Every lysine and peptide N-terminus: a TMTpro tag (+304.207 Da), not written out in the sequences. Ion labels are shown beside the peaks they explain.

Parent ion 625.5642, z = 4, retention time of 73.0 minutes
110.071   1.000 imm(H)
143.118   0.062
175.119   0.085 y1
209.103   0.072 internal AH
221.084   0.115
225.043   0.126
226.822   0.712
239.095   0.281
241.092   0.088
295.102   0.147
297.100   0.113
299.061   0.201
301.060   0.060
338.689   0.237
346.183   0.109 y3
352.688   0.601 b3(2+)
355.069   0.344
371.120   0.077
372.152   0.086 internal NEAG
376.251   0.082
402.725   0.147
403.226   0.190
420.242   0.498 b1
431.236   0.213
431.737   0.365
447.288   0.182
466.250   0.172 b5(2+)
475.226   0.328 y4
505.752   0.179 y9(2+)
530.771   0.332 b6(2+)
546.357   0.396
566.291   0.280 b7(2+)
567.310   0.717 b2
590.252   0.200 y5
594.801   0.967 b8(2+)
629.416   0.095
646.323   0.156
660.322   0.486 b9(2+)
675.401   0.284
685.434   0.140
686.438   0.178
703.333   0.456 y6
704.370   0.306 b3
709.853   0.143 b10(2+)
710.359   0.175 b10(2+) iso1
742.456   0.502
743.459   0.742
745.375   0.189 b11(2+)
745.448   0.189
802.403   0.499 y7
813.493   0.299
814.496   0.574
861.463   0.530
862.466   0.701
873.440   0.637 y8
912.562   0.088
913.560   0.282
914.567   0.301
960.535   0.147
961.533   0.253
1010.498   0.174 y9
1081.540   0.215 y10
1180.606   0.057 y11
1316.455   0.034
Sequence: DFHINEAGMVAHAVLDENGR
Certainty: near certain
Lower-ranked matches: -
Modified residues: only the fixed ones
Monoisotopic mass: 2498.2297 Da
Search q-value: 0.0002
From protein: Uncharacterized protein (Bd0086, Q6MRJ3)
Taxon: Bdellovibrio bacteriovorus
Precursor neutral mass: 2498.228 Da
Residues the ladder does not order: I4-N5, N18-G19

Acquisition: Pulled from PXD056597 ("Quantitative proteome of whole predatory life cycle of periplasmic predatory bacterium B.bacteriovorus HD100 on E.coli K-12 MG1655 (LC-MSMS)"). The sample material stems from Bdellovibrio bacteriovorus HD100. The sample: strain: HD100 and K-12 MG1655; material: cell pellet; genotype: wild type; medium: Ca/HEPES buffer. Protease for the digest: trypsin. Spectrometer: Orbitrap Fusion Lumos.